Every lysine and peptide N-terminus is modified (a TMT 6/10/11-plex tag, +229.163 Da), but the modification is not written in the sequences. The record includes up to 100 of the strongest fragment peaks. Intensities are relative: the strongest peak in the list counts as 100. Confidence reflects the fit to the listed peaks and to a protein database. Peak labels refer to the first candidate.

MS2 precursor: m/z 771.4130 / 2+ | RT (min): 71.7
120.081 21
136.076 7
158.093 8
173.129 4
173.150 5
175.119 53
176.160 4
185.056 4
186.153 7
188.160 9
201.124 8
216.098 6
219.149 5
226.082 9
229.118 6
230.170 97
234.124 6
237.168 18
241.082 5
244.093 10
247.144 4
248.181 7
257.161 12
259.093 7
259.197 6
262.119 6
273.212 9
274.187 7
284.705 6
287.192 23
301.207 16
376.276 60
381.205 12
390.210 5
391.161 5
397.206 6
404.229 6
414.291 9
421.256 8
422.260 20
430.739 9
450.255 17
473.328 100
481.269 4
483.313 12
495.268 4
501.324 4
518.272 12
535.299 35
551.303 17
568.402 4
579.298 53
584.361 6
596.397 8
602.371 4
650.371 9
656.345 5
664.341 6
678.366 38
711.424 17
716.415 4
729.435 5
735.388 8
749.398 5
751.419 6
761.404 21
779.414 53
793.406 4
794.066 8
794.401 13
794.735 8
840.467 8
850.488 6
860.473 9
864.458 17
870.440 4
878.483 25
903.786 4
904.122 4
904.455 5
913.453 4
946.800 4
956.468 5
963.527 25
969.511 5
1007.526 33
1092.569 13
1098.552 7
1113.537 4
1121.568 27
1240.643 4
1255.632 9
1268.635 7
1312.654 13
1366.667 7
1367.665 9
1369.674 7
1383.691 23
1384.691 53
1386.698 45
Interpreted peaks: 175.119 is y1+, 274.187 is y2+, 421.256 is y3+, 535.299 is y4+, 664.341 is y5+, 864.458 is y7+, 963.527 is y8+, 1092.569 is y9+, 1255.632 is y10+, 287.192 is b1+, 450.255 is b2+, 579.298 is b3+, 678.366 is b4+, 779.414 is b5+, 878.483 is b6+, 1007.526 is b7+, 1121.568 is b8+, 1268.635 is b9+, 158.093 is y1-NH3+, 257.161 is y2-NH3+, 404.229 is y3-NH3+, 518.272 is y4-NH3+, 761.404 is b5-H2O+, 860.473 is b6-H2O+, 259.197 is a1+, 422.260 is a2+, 551.303 is a3+, 650.371 is a4+, 751.419 is a5+, 850.488 is a6+, 1240.643 is a9+, 173.129 is internal VT-CO, 201.124 is internal VT, 216.098 is internal EN-CO, 219.149 is internal FV-CO, 226.082 is internal EN-H2O, 229.118 is internal EV, 234.124 is internal NF-CO, 244.093 is internal EN, 247.144 is internal FV, 262.119 is internal NF, 391.161 is internal ENF, 120.081 is imm. F, 136.076 is imm. Y, 230.170 is tag ion
Candidates:
- GYEVTVENFVR - 0.99
Modified residues: only the fixed ones; Elemental formula: C67[13C]4H109N16[15N]O21; Theoretical neutral mass: 1540.8088 Da; Bonds covered: 10 of 10; Observed mass: 1540.811 Da; Order taken from the database: none

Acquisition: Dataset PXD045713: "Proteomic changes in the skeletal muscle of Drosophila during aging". Biological source: Drosophila melanogaster. Recorded for this sample: run type: fraction series; strain: w1118; material: thorax (skeletal muscle), male; mixed conditions: age 1 week and 8 weeks; fraction: 15. The digesting enzyme was trypsin. MS2 spectra: HCD, acquired on Orbitrap Fusion.